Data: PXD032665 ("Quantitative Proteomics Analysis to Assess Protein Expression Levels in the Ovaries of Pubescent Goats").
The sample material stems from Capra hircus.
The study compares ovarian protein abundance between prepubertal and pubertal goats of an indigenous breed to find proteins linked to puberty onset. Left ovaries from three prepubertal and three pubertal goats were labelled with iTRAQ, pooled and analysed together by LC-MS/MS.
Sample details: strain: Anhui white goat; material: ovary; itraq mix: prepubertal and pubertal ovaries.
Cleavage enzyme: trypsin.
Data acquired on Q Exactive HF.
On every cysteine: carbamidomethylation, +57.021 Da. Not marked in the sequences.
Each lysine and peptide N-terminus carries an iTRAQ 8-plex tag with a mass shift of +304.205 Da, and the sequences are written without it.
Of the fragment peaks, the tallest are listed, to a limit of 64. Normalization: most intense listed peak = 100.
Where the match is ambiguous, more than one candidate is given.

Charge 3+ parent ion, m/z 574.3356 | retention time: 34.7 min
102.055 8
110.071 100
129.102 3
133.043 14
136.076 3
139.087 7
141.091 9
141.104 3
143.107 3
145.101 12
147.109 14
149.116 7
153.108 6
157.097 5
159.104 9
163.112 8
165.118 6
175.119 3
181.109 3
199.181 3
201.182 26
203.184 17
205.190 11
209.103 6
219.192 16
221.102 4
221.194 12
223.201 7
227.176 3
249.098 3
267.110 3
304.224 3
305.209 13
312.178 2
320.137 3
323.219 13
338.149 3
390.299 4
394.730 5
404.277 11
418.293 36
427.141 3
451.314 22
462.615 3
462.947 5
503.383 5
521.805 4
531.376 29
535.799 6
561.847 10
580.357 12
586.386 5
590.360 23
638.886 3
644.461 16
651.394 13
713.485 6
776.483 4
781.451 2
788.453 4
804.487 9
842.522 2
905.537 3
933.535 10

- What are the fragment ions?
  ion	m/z
imm E	102.055
imm H	110.071
imm C(cam)	133.043
int(HA-CO)	181.109
int(LL-CO)	199.181
int(HA)	209.103
int(LL)	227.176
cleaved tag	305.209
a1	390.299
y4++	394.730
b1	418.293
y1	451.314
a2	503.383
b2	531.376
b6++	535.799
y2	580.357
b3	644.461
y3	651.394
y4	788.453
b4	804.487
a5	905.537
b5	933.535

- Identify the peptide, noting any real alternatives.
  LLLCEHAEK [very strong]